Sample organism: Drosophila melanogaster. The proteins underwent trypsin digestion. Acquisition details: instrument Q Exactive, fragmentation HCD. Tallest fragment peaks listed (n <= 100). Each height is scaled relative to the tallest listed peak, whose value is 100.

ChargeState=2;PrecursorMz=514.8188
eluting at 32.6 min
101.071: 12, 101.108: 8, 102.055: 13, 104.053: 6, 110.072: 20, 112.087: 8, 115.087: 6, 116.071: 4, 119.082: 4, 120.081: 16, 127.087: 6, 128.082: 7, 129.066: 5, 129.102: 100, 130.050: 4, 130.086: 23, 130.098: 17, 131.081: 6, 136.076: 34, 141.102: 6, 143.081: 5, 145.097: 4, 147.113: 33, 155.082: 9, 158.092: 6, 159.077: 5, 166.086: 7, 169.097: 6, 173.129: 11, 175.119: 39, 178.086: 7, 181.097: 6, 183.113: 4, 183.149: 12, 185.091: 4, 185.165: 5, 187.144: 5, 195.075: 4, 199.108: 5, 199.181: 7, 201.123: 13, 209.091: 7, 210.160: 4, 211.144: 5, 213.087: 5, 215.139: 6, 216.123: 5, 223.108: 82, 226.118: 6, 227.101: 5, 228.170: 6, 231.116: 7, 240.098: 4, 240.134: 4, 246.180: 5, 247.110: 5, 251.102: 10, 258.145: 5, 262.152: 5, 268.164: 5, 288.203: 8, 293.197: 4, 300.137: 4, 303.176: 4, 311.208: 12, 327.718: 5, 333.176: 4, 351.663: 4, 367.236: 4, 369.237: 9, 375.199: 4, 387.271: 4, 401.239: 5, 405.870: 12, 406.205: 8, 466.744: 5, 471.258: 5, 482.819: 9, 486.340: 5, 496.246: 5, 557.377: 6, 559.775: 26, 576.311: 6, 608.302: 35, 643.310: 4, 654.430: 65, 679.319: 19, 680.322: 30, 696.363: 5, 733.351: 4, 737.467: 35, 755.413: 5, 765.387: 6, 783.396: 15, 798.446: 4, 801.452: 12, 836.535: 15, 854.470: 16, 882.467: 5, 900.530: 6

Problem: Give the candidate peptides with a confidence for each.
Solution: KVM(+15.99)PAVVIR (99%)

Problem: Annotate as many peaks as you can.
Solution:
- a1, 101.108
- M immonium, 104.053
- R-NH3 immonium, 112.087
- y1-NH3, 158.092
- y1, 175.119
- b2-H2O, 210.160
- b2-NH3, 211.144
- b2, 228.170
- y2, 288.203
- b3-CH4SO, 311.208
- y6++, 327.718
- y7-CH4SO++, 369.237
- y3, 387.271
- y7++, 401.239
- prec-CH4SO++, 482.819
- y4, 486.340
- y5, 557.377
- y6, 654.430
- y7-CH4SO, 737.467
- y8-CH4SO, 836.535
- y8, 900.530